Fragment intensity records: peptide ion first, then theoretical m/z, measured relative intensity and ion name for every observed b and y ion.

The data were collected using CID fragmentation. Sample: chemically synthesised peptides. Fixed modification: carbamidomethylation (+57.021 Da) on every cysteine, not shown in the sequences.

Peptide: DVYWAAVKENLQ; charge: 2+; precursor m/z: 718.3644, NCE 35
631.341 100% [y(5)];
805.388 100% [b(7)];
1289.652 74% [b(11)];
801.446 55% [y(7)];
872.484 48% [y(8)];
645.330 47% [b(11)++];
635.282 45% [b(5)];
730.409 43% [y(6)];
706.320 42% [b(6)];
611.317 26% [y(10)++];
1058.563 21% [y(9)];
1176.568 20% [b(10)];
564.245 19% [b(4)];
378.166 14% [b(3)];
588.788 14% [b(10)++];
1062.526 11% [b(9)];
660.851 10% [y(11)++];
503.246 8% [y(4)];
260.160 7% [y(2)];
933.483 5% [b(8)];
374.203 3% [y(3)];
529.785 3% [y(9)++];
1221.626 2% [y(10)];
215.103 1% [b(2)]

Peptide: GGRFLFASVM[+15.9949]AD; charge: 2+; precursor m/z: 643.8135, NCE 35
935.510 100% [b(9)];
577.295 94% [b(11)++];
749.409 92% [b(7)];
541.776 87% [b(10)++];
531.304 65% [b(5)];
538.218 65% [y(5)];
678.372 59% [b(6)];
352.117 46% [y(3)];
609.255 41% [y(6)];
756.323 36% [y(7)];
836.441 33% [b(8)];
1082.545 27% [b(10)];
451.186 21% [y(4)];
468.259 20% [b(9)++];
615.303 18% [y(11)++];
375.208 13% [b(7)++];
586.792 12% [y(10)++];
339.690 6% [b(6)++];
418.220 6% [b(4)];
869.407 5% [y(8)];
205.082 4% [y(2)];
271.151 3% [b(3)];
418.724 3% [b(8)++];
1016.476 3% [y(9)];
1172.577 2% [y(10)]

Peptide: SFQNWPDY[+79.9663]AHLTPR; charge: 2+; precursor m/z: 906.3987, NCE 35
1149.509 100% [y(9)];
663.289 20% [b(5)];
1439.578 15% [b(11)];
1335.588 11% [y(10)];
373.219 8% [y(3)];
623.362 8% [y(5)];
720.293 8% [b(11)++];
937.429 6% [y(7)];
1540.626 6% [b(12)];
575.258 5% [y(9)++];
668.298 5% [y(10)++];
694.399 5% [y(6)];
725.319 5% [y(11)++];
477.209 4% [b(4)];
1052.456 4% [y(8)];
1326.494 4% [b(10)];
1449.631 4% [y(11)];
272.172 3% [y(2)];
486.303 3% [y(4)];
862.883 3% [y(13)++];
875.368 3% [b(7)];
1189.435 3% [b(9)];
1118.398 2% [b(8)];
363.166 1% [b(3)];
760.341 1% [b(6)]

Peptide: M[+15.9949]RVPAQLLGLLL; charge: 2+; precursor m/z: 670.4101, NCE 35
548.321 100% [b(10)++];
604.863 70% [b(11)++];
491.779 33% [b(9)++];
1095.634 12% [b(10)];
925.529 8% [b(8)];
982.550 6% [b(9)];
245.186 4% [y(2)];
812.445 4% [b(7)];
403.212 3% [b(3)];
463.268 3% [b(8)++];
937.608 3% [y(9)];
415.292 2% [y(4)];
528.376 2% [y(5)];
596.892 2% [y(11)++];
641.460 2% [y(6)];
699.361 2% [b(6)];
406.726 1% [b(7)++]

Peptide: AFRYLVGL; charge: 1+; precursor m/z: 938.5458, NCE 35
807.451 100% [b(7)];
750.430 86% [b(6)];
375.214 57% [b(3)];
651.361 48% [b(5)];
720.440 43% [y(6)];
538.277 33% [b(4)];
867.509 14% [y(7)];
564.339 5% [y(5)]

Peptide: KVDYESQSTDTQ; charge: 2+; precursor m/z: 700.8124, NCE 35
627.778 100% [b(11)++];
850.394 81% [b(7)];
1254.548 78% [b(11)];
635.304 61% [b(5)];
766.321 50% [y(7)];
551.231 43% [y(5)];
1153.501 39% [b(10)];
1038.474 34% [b(9)];
937.426 30% [b(8)];
679.289 20% [y(6)];
506.261 19% [b(4)];
722.336 18% [b(6)];
895.364 18% [y(8)];
248.124 15% [y(2)];
1058.427 11% [y(9)];
343.198 10% [b(3)];
464.199 10% [y(4)];
363.151 9% [y(3)];
1173.454 7% [y(10)];
577.254 4% [b(10)++];
519.741 2% [b(9)++]

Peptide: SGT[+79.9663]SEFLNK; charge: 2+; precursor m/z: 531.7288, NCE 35
521.308 100% [y(4)];
737.383 92% [y(6)];
261.156 81% [y(2)];
650.351 71% [y(5)];
374.240 65% [y(3)];
326.075 44% [b(3)];
802.302 31% [b(7)];
918.397 24% [y(7)];
916.345 20% [b(8)];
488.213 14% [y(8)++];
689.218 14% [b(6)];
542.149 11% [b(5)];
413.107 9% [b(4)];
459.702 5% [y(7)++];
369.195 3% [y(6)++];
975.418 3% [y(8)];
325.679 2% [y(5)++]

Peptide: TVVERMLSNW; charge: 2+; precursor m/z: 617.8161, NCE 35
829.460 100% [b(7)];
406.172 48% [y(3)];
1030.535 31% [b(9)];
916.492 30% [b(8)];
1034.509 30% [y(8)];
517.758 24% [y(8)++];
205.097 16% [y(1)];
319.140 14% [y(2)];
585.336 13% [b(5)];
515.771 11% [b(9)++];
716.376 10% [b(6)];
519.256 8% [y(4)];
935.440 8% [y(7)];
201.123 7% [b(2)];
650.297 5% [y(5)];
806.398 5% [y(6)];
300.192 3% [b(3)];
429.234 3% [b(4)];
458.750 3% [b(8)++];
567.292 3% [y(9)++];
415.234 2% [b(7)++];
293.171 1% [b(5)++];
468.224 1% [y(7)++]